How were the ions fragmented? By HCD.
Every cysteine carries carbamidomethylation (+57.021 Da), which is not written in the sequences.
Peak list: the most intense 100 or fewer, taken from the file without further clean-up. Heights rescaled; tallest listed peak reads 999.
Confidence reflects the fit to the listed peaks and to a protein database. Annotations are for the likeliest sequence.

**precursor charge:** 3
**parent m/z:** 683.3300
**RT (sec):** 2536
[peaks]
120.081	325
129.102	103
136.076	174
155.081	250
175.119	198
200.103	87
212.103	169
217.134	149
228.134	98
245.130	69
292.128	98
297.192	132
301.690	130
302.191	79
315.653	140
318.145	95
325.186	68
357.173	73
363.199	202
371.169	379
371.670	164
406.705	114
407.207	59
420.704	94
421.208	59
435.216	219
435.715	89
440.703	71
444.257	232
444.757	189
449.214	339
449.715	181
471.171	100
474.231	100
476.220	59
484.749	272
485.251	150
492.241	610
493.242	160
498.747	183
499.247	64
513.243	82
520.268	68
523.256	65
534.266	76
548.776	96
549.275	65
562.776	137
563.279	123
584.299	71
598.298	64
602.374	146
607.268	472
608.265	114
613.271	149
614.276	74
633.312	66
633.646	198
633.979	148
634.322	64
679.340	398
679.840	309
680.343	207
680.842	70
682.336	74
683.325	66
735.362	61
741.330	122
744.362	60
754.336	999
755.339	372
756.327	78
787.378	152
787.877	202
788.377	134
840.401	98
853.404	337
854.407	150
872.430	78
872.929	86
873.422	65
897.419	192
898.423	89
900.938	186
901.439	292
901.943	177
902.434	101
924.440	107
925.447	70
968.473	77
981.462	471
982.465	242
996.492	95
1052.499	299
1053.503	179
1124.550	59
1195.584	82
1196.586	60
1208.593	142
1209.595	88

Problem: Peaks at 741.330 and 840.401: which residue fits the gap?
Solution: gap=99.071; residue=valine (V); residue mass=99.068

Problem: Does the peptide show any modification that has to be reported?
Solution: The answer is no.

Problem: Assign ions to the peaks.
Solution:
175.119,y1 +R
363.199,y3 +ST
492.241,y4 +E
607.268,y5 +D
754.336,y6 +F
853.404,y7 +V
924.440,y8 +A
981.462,y9 +G
1052.499,y10 +A
1208.593,y12 +GV
155.081,b2 +PG
318.145,b3 +Y
613.271,b6 +ASH
741.330,b7 +Q
371.169,b7²⁺
840.401,b8 +V
420.704,b8²⁺
897.419,b9 +G
449.214,b9²⁺
996.492,b10 +V
498.747,b10²⁺
534.266,b11²⁺ +A
1124.550,b12 +G
562.776,b12²⁺
1195.584,b13 +A
598.298,b13²⁺
474.231,y4-H2O
440.703,b9-NH3²⁺
200.103,internal AGA
228.134,internal QV
292.128,internal GYA
120.081,F immonium
136.076,Y immonium
371.670,b7²⁺ isotope
421.208,b8²⁺ isotope
449.715,b9²⁺ isotope
493.242,y4 isotope
499.247,b10²⁺ isotope
563.279,b12²⁺ isotope
614.276,b6 isotope
755.339,y6 isotope
854.407,y7 isotope
898.423,b9 isotope
925.447,y8 isotope
982.465,y9 isotope
1053.503,y10 isotope
1196.586,b13 isotope
1209.595,y12 isotope

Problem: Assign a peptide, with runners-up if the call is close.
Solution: PGYASHQVGVAGAVFDESTR [0.99]

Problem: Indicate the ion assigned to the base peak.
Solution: m/z 754.336 represents y6, namely the last 6 residues (FDESTR), charge 1+.

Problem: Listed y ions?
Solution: y1, y3, y4, y5, y6, y7, y8, y9, y10 and y12.

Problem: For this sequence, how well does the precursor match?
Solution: The mass error is -3.8 ppm, as the calculated m/z is 683.3326.

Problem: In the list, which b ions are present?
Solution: b2, b3, b6, b7, b8, b9, b10, b11, b12 and b13.